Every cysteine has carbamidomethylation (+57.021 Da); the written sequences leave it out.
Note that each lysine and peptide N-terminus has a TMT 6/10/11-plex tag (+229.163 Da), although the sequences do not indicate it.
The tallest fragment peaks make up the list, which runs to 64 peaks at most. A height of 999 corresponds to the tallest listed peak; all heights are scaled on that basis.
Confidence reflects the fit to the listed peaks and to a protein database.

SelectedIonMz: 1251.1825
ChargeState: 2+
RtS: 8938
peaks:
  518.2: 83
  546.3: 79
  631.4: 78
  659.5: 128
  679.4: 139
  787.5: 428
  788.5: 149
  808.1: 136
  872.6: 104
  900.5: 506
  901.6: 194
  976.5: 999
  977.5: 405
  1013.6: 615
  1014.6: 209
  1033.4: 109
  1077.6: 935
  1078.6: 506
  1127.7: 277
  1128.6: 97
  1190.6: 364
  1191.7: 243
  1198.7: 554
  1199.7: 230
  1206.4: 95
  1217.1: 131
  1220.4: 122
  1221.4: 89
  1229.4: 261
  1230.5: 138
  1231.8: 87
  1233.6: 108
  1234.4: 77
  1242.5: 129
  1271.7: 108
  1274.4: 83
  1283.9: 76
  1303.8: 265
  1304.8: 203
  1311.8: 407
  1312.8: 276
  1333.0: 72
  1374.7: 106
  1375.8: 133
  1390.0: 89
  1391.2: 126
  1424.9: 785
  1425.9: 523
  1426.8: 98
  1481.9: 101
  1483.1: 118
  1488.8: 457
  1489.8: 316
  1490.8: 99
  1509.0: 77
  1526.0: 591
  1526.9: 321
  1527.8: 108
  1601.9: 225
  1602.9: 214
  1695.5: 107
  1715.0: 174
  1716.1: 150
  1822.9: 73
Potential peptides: {"VGCLQLINALITPAEELDFR": "high, 99%"}
Mods: only the fixed ones
Mass error: -2.3 ppm
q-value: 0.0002
From protein: Protein diaphanous homolog 1 (DIAPH1, O60610)
Matched peaks:
| m/z | ion |
|---|---|
| 518.2 | a3 |
| 546.3 | b3 |
| 631.4 | a4 |
| 659.5 | b4 |
| 679.4 | y5 |
| 787.5 | b5 |
| 788.5 | b5+i |
| 872.6 | a6 |
| 900.5 | b6 |
| 901.6 | b6+i |
| 976.5 | y8 |
| 977.5 | y8+i |
| 1013.6 | b7 |
| 1014.6 | b7+i |
| 1077.6 | y9 |
| 1078.6 | y9+i |
| 1127.7 | b8 |
| 1128.6 | b8+i |
| 1190.6 | y10 |
| 1191.7 | y10+i |
| 1198.7 | b9 |
| 1199.7 | b9+i |
| 1242.5 | prec-H2O^2 |
| 1283.9 | a10 |
| 1303.8 | y11 |
| 1304.8 | y11+i |
| 1311.8 | b10 |
| 1312.8 | b10+i |
| 1374.7 | y12 |
| 1424.9 | b11 |
| 1425.9 | b11+i |
| 1488.8 | y13 |
| 1489.8 | y13+i |
| 1509.0 | b12-NH3 |
| 1526.0 | b12 |
| 1526.9 | b12+i |
| 1601.9 | y14 |
| 1602.9 | y14+i |
| 1715.0 | y15 |
| 1716.1 | y15+i |
| 1822.9 | b15 |

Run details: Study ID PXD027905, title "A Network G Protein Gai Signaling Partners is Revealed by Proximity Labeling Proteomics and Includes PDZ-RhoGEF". Organism: Homo sapiens. The protein sample was treated with trypsin for digestion. Note that the data were acquired on Orbitrap Fusion with CID fragmentation. Fragments were measured at unit resolution, so match them within 0.5 m/z.